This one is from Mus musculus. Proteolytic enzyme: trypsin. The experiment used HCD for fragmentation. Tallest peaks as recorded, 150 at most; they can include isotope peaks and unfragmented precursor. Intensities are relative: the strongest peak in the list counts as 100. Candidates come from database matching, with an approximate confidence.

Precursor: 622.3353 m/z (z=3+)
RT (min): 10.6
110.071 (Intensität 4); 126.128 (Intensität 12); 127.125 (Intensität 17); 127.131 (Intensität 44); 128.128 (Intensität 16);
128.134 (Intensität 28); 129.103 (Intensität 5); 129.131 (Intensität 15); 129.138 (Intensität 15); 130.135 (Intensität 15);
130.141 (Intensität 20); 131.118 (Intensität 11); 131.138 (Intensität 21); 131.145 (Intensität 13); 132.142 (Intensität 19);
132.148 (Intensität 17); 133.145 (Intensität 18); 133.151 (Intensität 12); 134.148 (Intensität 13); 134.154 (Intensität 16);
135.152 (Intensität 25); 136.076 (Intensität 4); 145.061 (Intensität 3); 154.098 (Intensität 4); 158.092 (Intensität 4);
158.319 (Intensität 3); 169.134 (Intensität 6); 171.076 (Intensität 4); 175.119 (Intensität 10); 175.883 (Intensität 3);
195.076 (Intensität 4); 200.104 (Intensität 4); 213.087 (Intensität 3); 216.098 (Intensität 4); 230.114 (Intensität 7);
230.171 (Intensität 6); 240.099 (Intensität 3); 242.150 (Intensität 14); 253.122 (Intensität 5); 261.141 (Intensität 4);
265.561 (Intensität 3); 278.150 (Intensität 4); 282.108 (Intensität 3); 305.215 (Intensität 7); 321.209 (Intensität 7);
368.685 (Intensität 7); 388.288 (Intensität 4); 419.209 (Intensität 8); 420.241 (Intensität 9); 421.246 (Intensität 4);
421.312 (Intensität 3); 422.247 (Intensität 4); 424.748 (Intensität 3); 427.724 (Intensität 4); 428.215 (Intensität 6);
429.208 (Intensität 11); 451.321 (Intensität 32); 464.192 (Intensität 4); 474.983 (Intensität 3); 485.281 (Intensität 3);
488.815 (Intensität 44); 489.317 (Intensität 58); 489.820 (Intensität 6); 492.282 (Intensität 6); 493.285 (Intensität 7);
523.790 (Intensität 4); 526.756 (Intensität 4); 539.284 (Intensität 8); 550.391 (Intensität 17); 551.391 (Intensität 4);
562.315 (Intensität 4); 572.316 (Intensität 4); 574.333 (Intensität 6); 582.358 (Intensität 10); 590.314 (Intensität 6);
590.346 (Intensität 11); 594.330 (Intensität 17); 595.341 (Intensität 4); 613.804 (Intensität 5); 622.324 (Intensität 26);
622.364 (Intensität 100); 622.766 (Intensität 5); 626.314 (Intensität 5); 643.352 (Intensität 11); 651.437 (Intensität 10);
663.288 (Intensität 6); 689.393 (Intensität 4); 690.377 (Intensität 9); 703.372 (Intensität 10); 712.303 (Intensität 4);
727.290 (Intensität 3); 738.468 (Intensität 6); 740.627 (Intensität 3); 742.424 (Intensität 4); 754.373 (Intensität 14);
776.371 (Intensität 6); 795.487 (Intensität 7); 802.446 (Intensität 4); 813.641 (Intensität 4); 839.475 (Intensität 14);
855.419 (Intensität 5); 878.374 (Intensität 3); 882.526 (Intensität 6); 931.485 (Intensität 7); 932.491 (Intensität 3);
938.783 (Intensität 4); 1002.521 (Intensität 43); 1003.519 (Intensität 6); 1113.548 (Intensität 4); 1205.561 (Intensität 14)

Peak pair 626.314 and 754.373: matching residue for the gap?
The separation is 128.059, consistent with glutamine (Q) at residue mass 128.059.

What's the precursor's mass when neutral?
Evaluating 3 × (m/z − 1.00728) gives 1863.984 Da.

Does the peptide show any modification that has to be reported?
Yes. What should be reported: a TMTpro tag on the N-terminus, oxidation on M2 and a TMTpro tag on K12.

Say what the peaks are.
451.321 y1; 550.391 y2; 651.437 y3; 738.468 y4; 795.487 y5; 882.526 y6; 539.284 b2; 626.314 b3; 754.373 b4; 855.419 b5; 562.315 b3-CH4SO; 690.377 b4-CH4SO; 305.215 whole tag; 126.128 reporter ion; 127.125 reporter ion; 127.131 reporter ion; 128.128 reporter ion; 128.134 reporter ion; 129.131 reporter ion; 129.138 reporter ion; 130.135 reporter ion; 130.141 reporter ion; 131.138 reporter ion; 131.145 reporter ion; 132.142 reporter ion; 132.148 reporter ion; 133.145 reporter ion; 133.151 reporter ion; 134.148 reporter ion; 134.154 reporter ion; 135.152 reporter ion; 551.391 y2 isotope

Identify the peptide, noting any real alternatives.
(tmtpro)-SM(ox)SQTQSGSTVK(tmtpro) - very high

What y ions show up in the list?
y1, y2, y3, y4, y5 and y6.

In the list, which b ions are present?
b2, b3, b4 and b5.

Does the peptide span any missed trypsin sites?
No, none.

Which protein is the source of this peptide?
Protease 1 (P15636, Achromobacter lyticus), residues 300 to 311.